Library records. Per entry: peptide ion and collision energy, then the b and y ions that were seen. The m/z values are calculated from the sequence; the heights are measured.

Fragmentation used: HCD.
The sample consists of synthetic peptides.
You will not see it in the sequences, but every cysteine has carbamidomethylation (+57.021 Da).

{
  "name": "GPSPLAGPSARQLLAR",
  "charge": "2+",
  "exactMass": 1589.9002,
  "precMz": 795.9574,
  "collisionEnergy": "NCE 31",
  "masses": [155.0815, 175.1190, 242.1135, 339.1663, 452.2504, 506.3065, 523.2875, 534.8173, 570.3358, 580.3090, 600.3828, 673.3830, 675.4042, 718.9202, 764.3937, 767.4467, 1068.6272, 1416.7958],
  "heights": [12, 100, 19, 6, 6, 6, 25, 19, 9, 22, 9, 6, 88, 25, 22, 22, 16, 56],
  "ann": ["b2", "y1", "b3", "b4", "b5", "y9^2", "b6", "y10^2", "y11^2", "b7", "y5", "b14^2", "y13^2", "y14^2", "b9", "y15^2", "y10", "b15"]
}

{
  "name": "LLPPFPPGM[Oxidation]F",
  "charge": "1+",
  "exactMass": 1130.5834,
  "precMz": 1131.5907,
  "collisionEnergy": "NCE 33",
  "masses": [227.1754, 324.2282, 421.2809, 467.1959, 564.2487, 568.3494, 665.4021, 711.3171, 808.3698, 905.4226],
  "heights": [2, 1, 1, 8, 100, 2, 4, 4, 3, 87],
  "ann": ["b2", "b3", "b4", "y4", "y5", "b5", "b6", "y6", "y7", "y8"]
}

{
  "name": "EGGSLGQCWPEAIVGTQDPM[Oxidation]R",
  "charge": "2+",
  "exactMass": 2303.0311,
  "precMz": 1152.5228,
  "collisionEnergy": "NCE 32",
  "masses": [175.1190, 244.0928, 331.1248, 419.2071, 444.2089, 501.2303, 534.2341, 629.2889, 662.2927, 665.3270, 763.3403, 789.3196, 820.3618, 902.4113, 919.4302, 975.3989, 1032.5143, 1103.5514, 1232.5940, 1272.5314, 1329.6467, 1515.7261, 1675.7567, 1860.8367],
  "heights": [15, 3, 6, 79, 7, 4, 6, 8, 11, 3, 8, 11, 53, 3, 35, 8, 17, 16, 3, 3, 100, 16, 13, 7],
  "ann": ["y1", "b3", "b4", "y3", "b5", "b6", "y4", "b7", "y5", "y12^2", "y6", "b8", "y7", "y15^2", "y8", "b9", "y9", "y10", "y11", "b12", "y12", "y13", "y14", "y16"]
}

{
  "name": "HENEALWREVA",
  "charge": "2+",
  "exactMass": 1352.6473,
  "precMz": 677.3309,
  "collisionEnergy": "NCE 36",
  "masses": [267.1088, 381.1517, 474.2671, 510.1943, 518.7516, 581.2314, 583.2729, 632.8071, 660.3464, 694.3155, 773.4304, 844.4676, 880.3948, 973.5101, 1087.5531, 1216.5957],
  "heights": [67, 5, 10, 8, 5, 11, 11, 5, 18, 12, 19, 36, 3, 25, 100, 79],
  "ann": ["b2", "b3", "y4", "b4", "b8^2", "b5", "b9^2", "b10^2", "y5", "b6", "y6", "y7", "b7", "y8", "y9", "y10"]
}